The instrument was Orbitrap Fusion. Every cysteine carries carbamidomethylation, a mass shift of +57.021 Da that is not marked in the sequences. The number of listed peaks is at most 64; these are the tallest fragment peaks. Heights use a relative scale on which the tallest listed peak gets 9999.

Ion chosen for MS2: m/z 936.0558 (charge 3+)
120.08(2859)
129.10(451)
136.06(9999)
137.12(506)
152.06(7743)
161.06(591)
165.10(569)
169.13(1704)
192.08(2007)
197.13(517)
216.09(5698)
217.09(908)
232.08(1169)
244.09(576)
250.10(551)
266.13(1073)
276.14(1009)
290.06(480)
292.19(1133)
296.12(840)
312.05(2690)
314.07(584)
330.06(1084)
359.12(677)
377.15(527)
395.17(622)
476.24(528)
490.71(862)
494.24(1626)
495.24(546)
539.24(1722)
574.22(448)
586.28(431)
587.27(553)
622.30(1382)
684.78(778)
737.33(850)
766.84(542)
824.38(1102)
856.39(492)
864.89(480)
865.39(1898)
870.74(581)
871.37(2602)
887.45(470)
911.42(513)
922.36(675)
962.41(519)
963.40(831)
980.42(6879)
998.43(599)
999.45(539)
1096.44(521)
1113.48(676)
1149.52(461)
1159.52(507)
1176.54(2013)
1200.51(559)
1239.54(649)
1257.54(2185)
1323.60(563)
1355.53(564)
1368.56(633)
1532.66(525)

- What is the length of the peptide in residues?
  24 residues long.

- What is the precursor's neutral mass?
  2805.146 Da, the result of (m/z minus 1.00728) times 3.

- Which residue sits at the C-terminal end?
  Lysine, symbol K.

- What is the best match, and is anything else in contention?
  HQEVQDQDPVFQGSDSSGYQS(ph)DHK(+8)
Certainty: 99%

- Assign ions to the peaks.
  120.08 (imm. F); 137.12 (y1-H2O); 169.13 (internal PV-CO); 197.13 (internal PV); 244.09 (internal QD); 266.13 (b2); 276.14 (internal FQ); 292.19 (y2); 359.12 (internal DQD); 377.15 (b3-H2O); 395.17 (b3); 476.24 (b4-H2O); 490.71 (b8^2); 494.24 (b4); 495.24 (b4 M+1); 539.24 (b9^2); 574.22 (y4); 622.30 (b5); 737.33 (b6); 766.84 (y14-H3PO4^2); 824.38 (y7-H3PO4); 864.89 (y16-H3PO4^2); 865.39 (b7); 911.42 (y8-H3PO4); 922.36 (y7); 962.41 (b8-H2O); 963.40 (b8-NH3); 980.42 (b8); 998.43 (y9-H3PO4); 999.45 (y9-H3PO4 M+1); 1096.44 (y9); 1113.48 (y10-H3PO4); 1159.52 (b10-NH3); 1176.54 (b10); 1257.54 (y12-H3PO4); 1323.60 (b11); 1355.53 (y12); 1532.66 (y14-H3PO4)

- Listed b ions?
  b2, b3, b4, b5, b6, b7, b8, b9, b10 and b11.